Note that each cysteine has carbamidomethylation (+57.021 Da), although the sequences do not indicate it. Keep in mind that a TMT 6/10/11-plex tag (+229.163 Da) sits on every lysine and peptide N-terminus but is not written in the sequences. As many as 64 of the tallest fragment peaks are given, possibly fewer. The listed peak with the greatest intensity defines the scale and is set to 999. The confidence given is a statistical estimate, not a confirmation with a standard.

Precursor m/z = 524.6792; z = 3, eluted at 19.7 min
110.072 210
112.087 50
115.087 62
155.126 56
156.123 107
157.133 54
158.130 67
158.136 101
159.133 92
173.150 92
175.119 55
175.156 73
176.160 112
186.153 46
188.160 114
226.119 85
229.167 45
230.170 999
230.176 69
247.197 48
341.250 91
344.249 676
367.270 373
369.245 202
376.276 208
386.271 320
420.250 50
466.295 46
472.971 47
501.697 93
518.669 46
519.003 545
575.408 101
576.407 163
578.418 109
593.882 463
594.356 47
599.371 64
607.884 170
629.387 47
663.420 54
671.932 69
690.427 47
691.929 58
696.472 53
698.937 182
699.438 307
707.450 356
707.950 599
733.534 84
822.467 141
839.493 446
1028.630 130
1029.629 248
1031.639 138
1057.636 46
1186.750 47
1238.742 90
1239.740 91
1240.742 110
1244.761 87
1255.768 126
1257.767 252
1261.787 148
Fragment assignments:
112.087 → imm R-NH3
230.170 → intact tag
367.270 → y2++
376.276 → y1
386.271 → b1
420.250 → b5++
466.295 → b2-NH3
519.003 → prec-NH3+++
593.882 → y6++
594.356 → b3-NH3
733.534 → y2
822.467 → b5-NH3
839.493 → b5
1186.750 → y6
Candidates:
- RPQIDKK	0.90
Mods: only the fixed ones
Formula: C62[13C]12H129N16[15N]3O17
Precursor error: +1.9 ppm
Cleavages seen: 3 of 6
Observed mass: 1571.016 Da

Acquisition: Species sampled: Homo sapiens. Sample details: run type: fraction series; material: cells; fraction: 7. Protein cleavage by trypsin. Instrument: Q Exactive HF (fragmentation by HCD).